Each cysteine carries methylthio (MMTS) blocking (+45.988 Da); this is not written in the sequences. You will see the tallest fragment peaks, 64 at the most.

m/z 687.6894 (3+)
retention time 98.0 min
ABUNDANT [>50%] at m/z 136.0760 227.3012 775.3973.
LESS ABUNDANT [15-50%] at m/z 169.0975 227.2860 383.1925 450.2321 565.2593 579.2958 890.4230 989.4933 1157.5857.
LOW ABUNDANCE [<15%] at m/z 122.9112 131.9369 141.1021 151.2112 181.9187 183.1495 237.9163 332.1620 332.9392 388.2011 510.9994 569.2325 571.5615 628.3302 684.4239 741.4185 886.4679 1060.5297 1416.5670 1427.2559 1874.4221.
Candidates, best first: {"QISELGIYPAVDPLDSTSR": "99%"}
Theoretical neutral mass: 2060.0426 Da
Intensity explained: 68%
Stretches of unproven order: Q1-G6, P13-L14, S16-R19
Fragment assignments:
775.3973  y_7
136.0760  imm(Y)
890.4230  y_8
1157.5857  y_11
383.1925  PAVD internal
565.2593  y_5
450.2321  y_4
579.2958  y_11^2+
989.4933  y_9
169.0975  PA internal
1060.5297  y_10
388.2011  y_7^2+
886.4679  b_8-18
741.4185  b_7
628.3302  b_6
332.1620  YPA internal
141.1021  PA-28 internal

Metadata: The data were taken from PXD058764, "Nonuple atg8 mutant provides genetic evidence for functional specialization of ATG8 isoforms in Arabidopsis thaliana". This sample is of Arabidopsis thaliana origin. Recorded for this sample: strain: Col-0; material: seedlings, 7-day-old; extract: streptavidin pull-down of biotinylated proteins, on-bead trypsin digest. Proteolysis: trypsin. The peptide ions were fragmented by HCD; the mass spectrometer was Orbitrap Exploris 480.